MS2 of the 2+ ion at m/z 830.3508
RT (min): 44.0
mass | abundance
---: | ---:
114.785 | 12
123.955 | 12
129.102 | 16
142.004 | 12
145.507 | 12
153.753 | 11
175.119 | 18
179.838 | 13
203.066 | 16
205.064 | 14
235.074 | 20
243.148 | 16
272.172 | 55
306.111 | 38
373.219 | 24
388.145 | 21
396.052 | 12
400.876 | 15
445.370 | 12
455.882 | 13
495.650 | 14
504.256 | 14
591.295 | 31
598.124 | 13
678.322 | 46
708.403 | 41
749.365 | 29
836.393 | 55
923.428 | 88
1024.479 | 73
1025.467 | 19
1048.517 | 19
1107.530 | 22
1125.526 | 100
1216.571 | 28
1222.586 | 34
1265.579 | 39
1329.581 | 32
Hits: {"SDQGM(ox)TTSSASSMTPR": "99%"}
Precursor error: -0.3 ppm; Bonds covered: 14 of 15; Order not fixed by the main ion series: S1-D2
Fragment assignments: y_1 175.119; y_2 272.172; y_3 373.219; y_4 504.256; y_5 591.295; y_6 678.322; y_7 749.365; y_8 836.393; y_9 923.428; y_10 1024.479; y_11 1125.526; y_13 1329.581; b_2 203.066; b_4 388.145; y_13-CH4SO 1265.579; int. GM(ox) 205.064; int. GM(ox)T 306.111

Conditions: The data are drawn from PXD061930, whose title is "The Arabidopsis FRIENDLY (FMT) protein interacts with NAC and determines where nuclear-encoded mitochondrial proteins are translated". Material from Arabidopsis thaliana was analysed. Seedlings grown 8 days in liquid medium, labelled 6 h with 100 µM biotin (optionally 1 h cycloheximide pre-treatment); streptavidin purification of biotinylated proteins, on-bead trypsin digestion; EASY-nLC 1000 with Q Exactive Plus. Sample conditions: material: seedlings; time: 8 days growth, 6 h biotin labelling; medium: liquid medium; extract: streptavidin-purified biotinylated proteins, on-bead trypsin digest. The protease used was trypsin. MS instrument: Q Exactive Plus.